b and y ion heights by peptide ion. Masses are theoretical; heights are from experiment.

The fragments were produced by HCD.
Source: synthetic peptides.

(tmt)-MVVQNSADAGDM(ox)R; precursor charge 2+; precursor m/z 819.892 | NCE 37
175.1190, 23 [y1] / 322.1544, 58 [y2] / 361.2107, 87 [b1] / 460.2791, 100 [b2] / 494.2028, 2 [y4] / 559.3475, 75 [b3] / 565.2399, 25 [y5] / 687.4061, 50 [b4] /
801.4490, 35 [b5] / 838.3359, 2 [y8] / 888.4811, 17 [b6] / 952.3789, 4 [y9] / 959.5182, 17 [b7] / 1074.5452, 100 [b8] / 1080.4375, 6 [y10] / 1145.5823, 17 [b9] /
1179.5059, 6 [y11] / 1202.6036, 10 [b10] / 1278.5743, 4 [y12] / 1317.6306, 83 [b11]

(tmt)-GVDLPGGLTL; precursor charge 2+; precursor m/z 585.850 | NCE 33
132.1019, 8 [y1] / 233.1496, 75 [y2] / 386.2601, 4 [b2] / 501.2870, 58 [b3] / 557.3293, 10 [y6] / 614.3711, 100 [b4] / 711.4238, 2 [b5] / 768.4453, 15 [b6] /
825.4668, 100 [b7] / 938.5508, 42 [b8] / 1039.5985, 2 [b9]

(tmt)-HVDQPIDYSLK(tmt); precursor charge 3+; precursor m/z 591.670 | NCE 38
233.6524, 1 [b2 2+] / 291.1659, 26 [b3 2+] / 355.1952, 64 [b4 2+] / 367.2291, 38 [b1] / 376.2757, 68 [y1] / 403.7216, 19 [b5 2+] / 460.2636, 2 [b6 2+] / 466.2975, 19 [b2] /
489.3598, 40 [y2] / 517.7770, 6 [b7 2+] / 576.3918, 55 [y3] / 581.3245, 79 [b3] / 699.3668, 2 [b10 2+] / 709.3831, 100 [b4] / 739.4551, 36 [y4] / 806.4358, 3 [b5] /
854.4821, 53 [y5] / 967.5662, 5 [y6] / 1034.5469, 6 [b7]

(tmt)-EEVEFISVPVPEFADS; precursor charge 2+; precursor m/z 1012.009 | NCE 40
221.0768, 10 [y2] / 292.1139, 2 [y3] / 359.2128, 17 [b1] / 439.1823, 7 [y4] / 488.2554, 45 [b2] / 587.3238, 35 [b3] / 665.2777, 21 [y6] / 716.3664, 100 [b4] /
764.3461, 1 [y7] / 861.3989, 1 [y8] / 863.4348, 73 [b5] / 976.5189, 31 [b6] / 1063.5509, 24 [b7] / 1162.6193, 2 [b8]

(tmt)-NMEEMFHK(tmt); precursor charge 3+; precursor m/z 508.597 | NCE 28
257.1710, 100 [y2 2+] / 330.7052, 32 [y3 2+] / 344.2131, 4 [b1] / 376.2757, 71 [y1] / 396.2254, 17 [y4 2+] / 460.7467, 13 [y5 2+] / 475.2536, 8 [b2] / 513.3347, 86 [y2] /
525.2680, 2 [y6 2+] / 574.7570, 13 [b7 2+] / 590.7883, 2 [y7 2+] / 604.2962, 19 [b3] / 660.4031, 20 [y3] / 733.3388, 55 [b4] / 791.4435, 3 [y4] / 864.3793, 43 [b5] /
1011.4477, 25 [b6]

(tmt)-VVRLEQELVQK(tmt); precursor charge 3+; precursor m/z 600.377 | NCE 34
252.6708, 7 [y2 2+] / 292.7077, 19 [b3 2+] / 302.2050, 9 [y3 2+] / 329.2386, 13 [b1] / 349.2498, 3 [b4 2+] / 358.7470, 2 [y4 2+] / 376.2757, 56 [y1] / 413.7710, 52 [b5 2+] /
428.3070, 6 [b2] / 477.8003, 17 [b6 2+] / 504.3343, 100 [y2] / 542.3217, 94 [b7 2+] / 598.8636, 60 [b8 2+] / 603.4027, 53 [y3] / 648.3979, 34 [b9 2+] / 686.4115, 1 [y9 2+] /
712.4271, 13 [b10 2+] / 716.4868, 24 [y4] / 735.9457, 10 [y10 2+] / 826.5348, 3 [b5] / 845.5294, 6 [y5] / 954.5934, 1 [b6] / 973.5880, 7 [y6] / 1102.6306, 2 [y7] /
1196.7201, 4 [b8] / 1215.7146, 2 [y8] / 1295.7885, 5 [b9]

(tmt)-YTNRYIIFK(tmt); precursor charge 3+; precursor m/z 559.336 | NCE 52
376.2757, 86 [y1] / 382.7163, 37 [b4 2+] / 393.2336, 100 [b1] / 464.2479, 6 [b5 2+] / 494.2812, 56 [b2] / 523.3442, 83 [y2] / 608.3242, 41 [b3] / 636.4282, 29 [y3] /
749.5123, 5 [y4] / 927.4886, 3 [b5]

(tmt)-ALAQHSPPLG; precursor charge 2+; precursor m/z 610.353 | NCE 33
189.1234, 3 [y2] / 286.1761, 25 [y3] / 301.2073, 4 [b1] / 375.7266, 7 [b5 2+] / 383.2289, 100 [y4] / 414.2914, 6 [b2] / 419.2426, 12 [b6 2+] / 467.7690, 13 [b7 2+] /
470.2609, 3 [y5] / 485.3285, 10 [b3] / 516.2954, 2 [b8 2+] / 613.3871, 29 [b4] / 750.4460, 25 [b5] / 837.4780, 34 [b6]

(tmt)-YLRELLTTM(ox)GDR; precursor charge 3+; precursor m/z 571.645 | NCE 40
175.1190, 100 [y1] / 290.1459, 2 [y2] / 331.7130, 22 [b3 2+] / 347.1674, 15 [y3] / 393.2336, 16 [b1] / 396.2343, 18 [b4 2+] / 405.1947, 11 [y7 2+] / 452.7763, 15 [b5 2+] /
494.2028, 2 [y4] / 506.3176, 15 [b2] / 509.3184, 13 [b6 2+] / 559.8422, 11 [b7 2+] / 595.2504, 2 [y5] / 610.3660, 11 [b8 2+] / 696.2981, 4 [y6]

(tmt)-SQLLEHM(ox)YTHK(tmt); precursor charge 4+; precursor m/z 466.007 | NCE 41
257.1710, 20 [y2 2+] / 307.6948, 8 [y3 2+] / 317.2022, 23 [b1] / 376.2757, 65 [y1] / 389.2265, 4 [y4 2+] / 445.2608, 100 [b2] / 469.2689, 9 [b6 2+] / 513.3347, 36 [y2] /
542.7866, 2 [b7 2+] / 558.3448, 49 [b3] / 614.3823, 23 [y3] / 671.4290, 16 [b4] / 777.4457, 20 [y4] / 800.4716, 23 [b5]

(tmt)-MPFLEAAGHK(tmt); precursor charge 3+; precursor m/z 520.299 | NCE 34
257.1710, 100 [y2 2+] / 285.6817, 69 [y3 2+] / 321.2003, 46 [y4 2+] / 356.7188, 47 [y5 2+] / 361.2107, 44 [b1] / 376.2757, 96 [y1] / 421.2401, 11 [y6 2+] / 458.2635, 5 [b2] /
477.7821, 6 [y7 2+] / 513.3347, 56 [y2] / 551.3163, 2 [y8 2+] / 570.3561, 96 [y3] / 592.3102, 7 [b9 2+] / 599.8427, 20 [y9 2+] / 605.3318, 100 [b3] / 641.3932, 50 [y4] /
712.4304, 29 [y5] / 718.4160, 73 [b4] / 841.4730, 13 [y6] / 847.4586, 72 [b5] / 918.4957, 30 [b6] / 989.5328, 18 [b7] / 1046.5542, 27 [b8]

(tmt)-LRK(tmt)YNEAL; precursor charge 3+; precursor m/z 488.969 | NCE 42
132.1019, 100 [y1] / 203.1390, 32 [y2] / 250.1813, 20 [b2 2+] / 343.2543, 37 [b1] / 499.3554, 22 [b2] / 510.3419, 22 [b4 2+] / 561.8271, 22 [y7 2+] / 567.3634, 32 [b5 2+] /
631.8847, 29 [b6 2+]

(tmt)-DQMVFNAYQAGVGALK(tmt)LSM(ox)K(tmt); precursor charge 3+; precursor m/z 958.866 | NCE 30
345.1971, 75 [b1] / 376.2757, 75 [y1] / 473.2557, 25 [b2] / 604.2962, 50 [b3] / 610.3431, 50 [y3] / 661.4175, 75 [y8 2+] / 703.3646, 50 [b4] / 723.4272, 25 [y4] /
739.4625, 50 [y10 2+] / 774.9810, 25 [y11 2+] / 850.4330, 50 [b5] / 920.5420, 25 [y13 2+] / 964.4760, 50 [b6] / 1035.5131, 50 [b7] / 1076.5848, 100 [b16 2+] / 1086.6162, 50 [y16 2+] /
1133.1270, 50 [b17 2+] / 1198.5764, 50 [b8] / 1265.7000, 25 [y19 2+] / 1321.8278, 50 [y8] / 1326.6350, 25 [b9]